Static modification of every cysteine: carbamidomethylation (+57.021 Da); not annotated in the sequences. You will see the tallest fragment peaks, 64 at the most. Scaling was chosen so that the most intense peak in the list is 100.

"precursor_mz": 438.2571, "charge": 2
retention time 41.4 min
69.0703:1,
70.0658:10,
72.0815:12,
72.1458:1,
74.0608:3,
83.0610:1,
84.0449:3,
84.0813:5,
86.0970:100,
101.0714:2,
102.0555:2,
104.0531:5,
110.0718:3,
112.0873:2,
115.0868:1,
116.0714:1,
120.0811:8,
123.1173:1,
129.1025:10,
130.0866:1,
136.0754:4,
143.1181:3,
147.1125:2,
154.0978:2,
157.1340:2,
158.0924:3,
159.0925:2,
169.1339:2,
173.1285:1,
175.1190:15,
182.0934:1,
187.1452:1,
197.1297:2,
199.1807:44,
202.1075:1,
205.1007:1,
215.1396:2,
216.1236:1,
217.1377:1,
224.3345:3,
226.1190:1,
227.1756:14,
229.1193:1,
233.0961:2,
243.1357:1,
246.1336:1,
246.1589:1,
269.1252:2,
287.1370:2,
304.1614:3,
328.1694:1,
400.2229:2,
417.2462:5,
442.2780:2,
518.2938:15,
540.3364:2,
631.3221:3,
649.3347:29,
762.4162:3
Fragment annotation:
mz,ion
175.1190,y1 +R
304.1614,y2 +E
417.2462,y3 +L
518.2938,y4 +T
649.3347,y5 +M
762.4162,y6 +L
227.1756,b2 +LL
158.0924,y1-NH3
287.1370,y2-NH3
400.2229,y3-NH3
631.3221,y5-H2O
199.1807,a2
187.1452,internal-TL-CO
197.1297,internal-TL-H2O
205.1007,internal-MT-CO
215.1396,internal-TL
233.0961,internal-MT
243.1357,internal-LE
74.0608,imm. T
84.0449,imm. E-H2O
86.0970,imm. L/I
102.0555,imm. E
104.0531,imm. M
112.0873,imm. R-NH3
Likeliest peptide: LLMTLER
Reliability: confident, 99%
Alternative assignments: n/a
Molecular formula: C38H70N10O11S | Observed mass: 874.500 Da | Stretches of unproven order: none

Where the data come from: Organism(s): Streptomyces peucetius subsp. caesius. Digestion: trypsin. Spectra were recorded on Q Exactive HF using HCD fragmentation.